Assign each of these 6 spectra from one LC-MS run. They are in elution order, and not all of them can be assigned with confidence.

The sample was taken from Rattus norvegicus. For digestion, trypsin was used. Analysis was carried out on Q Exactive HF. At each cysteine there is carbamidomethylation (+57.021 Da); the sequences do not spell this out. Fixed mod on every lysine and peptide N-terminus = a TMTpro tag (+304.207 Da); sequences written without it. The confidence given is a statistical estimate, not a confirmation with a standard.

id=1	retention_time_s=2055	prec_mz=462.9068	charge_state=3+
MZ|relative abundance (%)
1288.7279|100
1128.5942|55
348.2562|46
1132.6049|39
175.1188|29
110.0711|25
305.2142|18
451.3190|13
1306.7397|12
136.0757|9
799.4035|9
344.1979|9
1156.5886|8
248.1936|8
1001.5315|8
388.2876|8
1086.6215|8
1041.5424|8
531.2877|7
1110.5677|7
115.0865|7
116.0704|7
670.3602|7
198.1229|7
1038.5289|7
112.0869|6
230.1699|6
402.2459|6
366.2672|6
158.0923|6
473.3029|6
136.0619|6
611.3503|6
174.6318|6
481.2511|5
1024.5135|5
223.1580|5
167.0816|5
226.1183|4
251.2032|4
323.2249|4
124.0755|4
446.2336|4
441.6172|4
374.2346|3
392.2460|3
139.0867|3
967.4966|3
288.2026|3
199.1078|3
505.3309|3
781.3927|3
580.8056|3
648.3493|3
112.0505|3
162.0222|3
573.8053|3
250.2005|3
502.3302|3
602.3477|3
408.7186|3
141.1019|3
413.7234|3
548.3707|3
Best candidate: S[+79.9663]VERENIR - confident
Chemical formula: C48[13C]7H97N16[15N]2O21P
Mass error: -0.2 ppm
Explained intensity: 19%
Bonds covered: 6 of 7
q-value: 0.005
Measured neutral mass: 1385.699 Da
Order not fixed by the main ion series: S1-V2
Annotation:
175.1188,y1
288.2026,y2
402.2459,y3
531.2877,y4
344.1979,y5++
408.7186,y6++
158.0923,y1-NH3
670.3602,y5-NH3
799.4035,y6-NH3
473.3029,b2-H3PO4
602.3477,b3-H3PO4
1001.5315,b6-H3PO4
112.0869,immonium R-NH3
305.2142,whole tag

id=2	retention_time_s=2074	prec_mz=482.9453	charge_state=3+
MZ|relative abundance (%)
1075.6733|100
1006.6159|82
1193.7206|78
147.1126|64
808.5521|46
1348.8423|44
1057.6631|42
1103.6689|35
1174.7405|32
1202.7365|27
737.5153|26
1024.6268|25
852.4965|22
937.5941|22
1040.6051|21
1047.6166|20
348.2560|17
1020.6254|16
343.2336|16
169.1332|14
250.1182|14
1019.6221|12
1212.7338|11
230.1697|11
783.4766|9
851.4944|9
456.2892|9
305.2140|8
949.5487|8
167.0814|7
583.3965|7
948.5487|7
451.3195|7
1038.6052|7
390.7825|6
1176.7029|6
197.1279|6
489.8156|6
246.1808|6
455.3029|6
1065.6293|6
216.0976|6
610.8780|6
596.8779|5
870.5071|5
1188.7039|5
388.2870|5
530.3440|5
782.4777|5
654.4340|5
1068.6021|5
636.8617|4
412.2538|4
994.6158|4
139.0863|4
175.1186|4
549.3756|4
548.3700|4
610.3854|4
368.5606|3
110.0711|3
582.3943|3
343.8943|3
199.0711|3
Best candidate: no confident match
Measured neutral mass: 1445.814 Da

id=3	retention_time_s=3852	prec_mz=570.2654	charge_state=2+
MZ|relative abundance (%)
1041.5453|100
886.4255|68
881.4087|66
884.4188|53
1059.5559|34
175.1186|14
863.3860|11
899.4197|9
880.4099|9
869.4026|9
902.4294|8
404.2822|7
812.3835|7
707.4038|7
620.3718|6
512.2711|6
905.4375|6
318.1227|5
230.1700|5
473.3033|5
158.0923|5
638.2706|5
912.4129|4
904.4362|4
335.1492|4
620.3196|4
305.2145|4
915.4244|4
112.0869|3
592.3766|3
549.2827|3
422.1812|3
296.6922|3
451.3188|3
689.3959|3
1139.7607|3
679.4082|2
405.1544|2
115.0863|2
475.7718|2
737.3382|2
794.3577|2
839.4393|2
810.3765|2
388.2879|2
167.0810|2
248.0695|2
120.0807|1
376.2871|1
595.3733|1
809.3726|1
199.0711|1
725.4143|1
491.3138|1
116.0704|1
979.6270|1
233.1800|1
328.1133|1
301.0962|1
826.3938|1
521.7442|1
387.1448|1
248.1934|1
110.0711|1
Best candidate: no peptide assigned
Measured neutral mass: 1138.516 Da

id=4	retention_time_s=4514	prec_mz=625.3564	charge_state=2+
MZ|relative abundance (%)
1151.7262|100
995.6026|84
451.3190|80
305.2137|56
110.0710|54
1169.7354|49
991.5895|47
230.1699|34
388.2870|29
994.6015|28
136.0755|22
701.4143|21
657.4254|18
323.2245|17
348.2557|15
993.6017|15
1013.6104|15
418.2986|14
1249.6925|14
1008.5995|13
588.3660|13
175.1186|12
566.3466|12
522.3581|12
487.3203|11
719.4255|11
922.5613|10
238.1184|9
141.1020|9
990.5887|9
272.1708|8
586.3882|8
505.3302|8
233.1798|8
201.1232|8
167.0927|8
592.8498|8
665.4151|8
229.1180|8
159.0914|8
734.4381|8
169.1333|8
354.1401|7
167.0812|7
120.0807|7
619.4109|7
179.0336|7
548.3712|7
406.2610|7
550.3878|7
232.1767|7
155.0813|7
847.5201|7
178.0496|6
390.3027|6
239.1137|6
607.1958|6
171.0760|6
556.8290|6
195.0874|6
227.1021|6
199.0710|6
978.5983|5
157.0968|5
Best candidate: not identified
Measured neutral mass: 1248.698 Da

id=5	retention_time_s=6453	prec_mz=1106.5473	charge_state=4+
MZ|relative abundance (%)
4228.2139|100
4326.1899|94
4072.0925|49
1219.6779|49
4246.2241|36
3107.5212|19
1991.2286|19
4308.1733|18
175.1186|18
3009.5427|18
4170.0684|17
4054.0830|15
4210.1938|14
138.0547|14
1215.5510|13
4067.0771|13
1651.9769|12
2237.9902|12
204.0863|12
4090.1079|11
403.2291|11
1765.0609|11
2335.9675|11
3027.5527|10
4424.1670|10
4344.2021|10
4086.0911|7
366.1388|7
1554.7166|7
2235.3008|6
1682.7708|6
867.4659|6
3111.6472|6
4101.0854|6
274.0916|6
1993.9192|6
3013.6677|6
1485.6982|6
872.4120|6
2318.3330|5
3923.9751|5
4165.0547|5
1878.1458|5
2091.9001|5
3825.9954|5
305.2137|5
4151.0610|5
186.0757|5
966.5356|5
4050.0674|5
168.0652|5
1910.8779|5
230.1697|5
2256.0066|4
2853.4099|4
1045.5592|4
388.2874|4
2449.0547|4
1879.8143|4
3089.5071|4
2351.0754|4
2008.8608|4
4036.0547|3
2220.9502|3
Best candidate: not identified
Measured neutral mass: 4422.160 Da

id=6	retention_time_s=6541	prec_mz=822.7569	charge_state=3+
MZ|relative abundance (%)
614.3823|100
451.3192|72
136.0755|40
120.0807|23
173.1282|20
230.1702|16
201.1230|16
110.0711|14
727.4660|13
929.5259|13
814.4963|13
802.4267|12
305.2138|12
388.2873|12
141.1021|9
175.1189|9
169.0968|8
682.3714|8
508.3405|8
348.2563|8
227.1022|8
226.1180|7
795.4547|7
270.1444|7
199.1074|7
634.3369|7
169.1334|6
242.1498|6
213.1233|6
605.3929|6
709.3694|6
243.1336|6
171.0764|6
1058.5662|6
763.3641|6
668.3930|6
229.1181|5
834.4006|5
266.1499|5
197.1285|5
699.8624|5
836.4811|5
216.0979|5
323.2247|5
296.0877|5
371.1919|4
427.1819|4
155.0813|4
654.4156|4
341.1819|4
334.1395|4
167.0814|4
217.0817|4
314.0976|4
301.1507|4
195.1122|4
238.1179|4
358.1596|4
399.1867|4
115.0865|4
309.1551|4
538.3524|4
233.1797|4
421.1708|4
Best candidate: no peptide assigned
Measured neutral mass: 2465.249 Da